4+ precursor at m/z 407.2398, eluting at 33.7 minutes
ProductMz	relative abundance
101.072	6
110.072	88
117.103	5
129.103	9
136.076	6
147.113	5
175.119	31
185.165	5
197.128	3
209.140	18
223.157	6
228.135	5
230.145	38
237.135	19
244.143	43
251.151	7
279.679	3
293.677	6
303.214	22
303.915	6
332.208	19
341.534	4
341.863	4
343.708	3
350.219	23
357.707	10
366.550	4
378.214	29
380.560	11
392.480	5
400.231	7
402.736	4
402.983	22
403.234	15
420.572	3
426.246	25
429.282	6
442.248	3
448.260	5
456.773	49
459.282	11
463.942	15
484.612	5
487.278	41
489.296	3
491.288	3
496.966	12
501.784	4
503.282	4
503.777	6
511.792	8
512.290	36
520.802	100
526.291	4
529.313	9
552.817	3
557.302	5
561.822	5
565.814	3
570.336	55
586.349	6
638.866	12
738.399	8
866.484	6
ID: HVLHVQLNRPEKR
Certainty: 0.99
Modified residues: none
Calculated mass: 1624.9274 Da
Error: +1.7 ppm
Explained intensity: 77%
Bonds covered: 10 of 12
Protein's organism: Mus musculus
Stretches of unproven order: N8-R9, P10-E11
Peak labels:
101.072  immonium Q
110.072  immonium H
175.119  y(1)
209.140  a(2)
223.157  int. LH-CO
228.135  int. VQ
237.135  b(2)
244.143  b(4)++
251.151  int. LH
293.677  b(5)++
303.214  y(2)
332.208  b(3)-H2O
350.219  b(3)
357.707  b(6)++
366.550  b(9)+++
380.560  y(9)+++
400.231  y(6)++
402.736  prec-H2O++++
402.983  prec-NH3++++
403.234  prec-NH3++++ M+1
426.246  y(10)+++
448.260  y(7)-NH3++
456.773  y(7)++
459.282  a(4)
463.942  y(11)+++
484.612  b(12)+++
487.278  b(4)
496.966  y(12)+++
511.792  y(8)-H2O++
520.802  y(8)++
529.313  y(4)
561.822  y(9)-NH3++
570.336  y(9)++
586.349  b(5)
638.866  y(10)++

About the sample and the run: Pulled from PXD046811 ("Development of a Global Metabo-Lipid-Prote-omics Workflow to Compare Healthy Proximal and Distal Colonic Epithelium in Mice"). Sample source (organism): Mus musculus. Experimental condition: genotype: wild type; health: healthy. Proteolysis: trypsin. Mass spectrometer Q Exactive HF-X, fragmentation HCD.